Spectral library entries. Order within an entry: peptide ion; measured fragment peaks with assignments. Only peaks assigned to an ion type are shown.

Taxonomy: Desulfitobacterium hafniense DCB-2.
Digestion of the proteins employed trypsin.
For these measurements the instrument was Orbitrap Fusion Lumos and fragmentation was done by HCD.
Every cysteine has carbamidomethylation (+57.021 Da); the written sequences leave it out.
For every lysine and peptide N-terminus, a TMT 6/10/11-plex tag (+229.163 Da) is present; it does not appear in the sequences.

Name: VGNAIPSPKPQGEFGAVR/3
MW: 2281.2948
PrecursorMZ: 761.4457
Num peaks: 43
157.099 3 internal-PS-28
158.094 7 y(1)-17
172.073 13 internal-GN
175.121 28 y(1)
185.094 4 internal-PS
226.121 9 internal-PQ
230.172 100 intact tag
243.111 12 internal-GNA
257.163 4 y(2)-17
274.190 3 y(2)
283.143 5 internal-PQG
299.174 3 internal-NAI
301.247 17 a(1)
329.242 17 b(1)
386.264 33 b(2)
402.250 4 y(4)
412.186 8 internal-PQGE
455.322 8 internal-PK
472.313 13 a(3)
500.308 65 b(3)
542.353 5 internal-SPK
543.351 50 a(4)
549.319 18 y(5)
571.346 81 b(4)
639.409 18 internal-PSPK
656.435 21 a(5)
661.919 6 b(9)(2+)
680.435 3 internal-PKPQ
684.430 43 b(5)
707.910 12 y(11)(2+)
735.384 13 y(7)
751.426 4 y(12)(2+)
799.952 9 y(13)(2+)
863.444 4 y(8)
867.509 4 b(13)(2+)
868.515 6 b(7)
942.485 4 y(9)-18
943.471 7 y(9)-17
960.496 57 y(9)
1414.806 9 y(11)
1501.839 5 y(12)
1581.874 4 y(13)-17
1598.893 22 y(13)
Posterior probability: 99%

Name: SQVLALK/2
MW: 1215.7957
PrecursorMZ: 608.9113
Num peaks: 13
230.172 100 intact tag
317.205 9 b(1)
376.279 62 y(1)
445.265 13 b(2)
489.364 26 y(2)
516.339 5 a(3)
544.335 11 b(3)
560.402 29 y(3)
629.425 7 a(4)
657.419 13 b(4)
673.487 6 y(4)
728.457 28 b(5)
841.540 8 b(6)
Posterior probability: 95%

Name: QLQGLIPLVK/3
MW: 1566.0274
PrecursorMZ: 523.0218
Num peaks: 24
183.151 31 internal-IP-28
211.146 18 internal-IP
230.173 13 intact tag
310.216 2 internal-PLV
330.238 4 a(1)
343.248 13 y(4)(2+)
358.233 20 b(1)
376.280 39 y(1)
443.324 4 a(2)
471.319 16 b(2)
475.350 69 y(2)
571.384 3 a(3)
588.435 31 y(3)
599.379 22 b(3)
628.405 3 a(4)
639.374 2 b(4)-17
656.401 100 b(4)
685.489 78 y(4)
741.491 33 a(5)
752.460 1 b(5)-17
769.486 70 b(5)
798.575 1 y(5)
854.576 4 a(6)
882.571 14 b(6)
Posterior probability: 99%

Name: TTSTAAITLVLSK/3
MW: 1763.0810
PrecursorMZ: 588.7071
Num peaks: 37
185.167 6 internal-LV-28
187.146 8 internal-IT-28
197.130 11 internal-IT-18
213.162 3 internal-LV
215.141 10 internal-IT
230.172 16 intact tag
268.168 11 internal-AIT-18
286.179 2 internal-AIT
314.210 1 internal-TLV
331.221 3 b(1)
376.280 34 y(1)
432.270 3 b(2)
445.302 2 y(6)(2+)
463.313 76 y(2)
501.292 1 b(3)-18
519.303 4 b(3)
558.387 3 y(3)-18
576.398 65 y(3)
592.357 2 a(4)
602.341 10 b(4)-18
620.351 19 b(4)
657.456 1 y(4)-18
663.394 5 a(5)
673.378 5 b(5)-18
675.467 33 y(4)
691.389 62 b(5)
734.431 5 a(6)
744.416 2 b(6)-18
762.427 100 b(6)
788.552 8 y(5)
847.517 2 a(7)
875.511 19 b(7)
889.600 6 y(6)
958.549 36 b(8)-18
976.559 18 b(8)
1071.634 3 b(9)-18
1089.644 2 b(9)
Posterior probability: 99%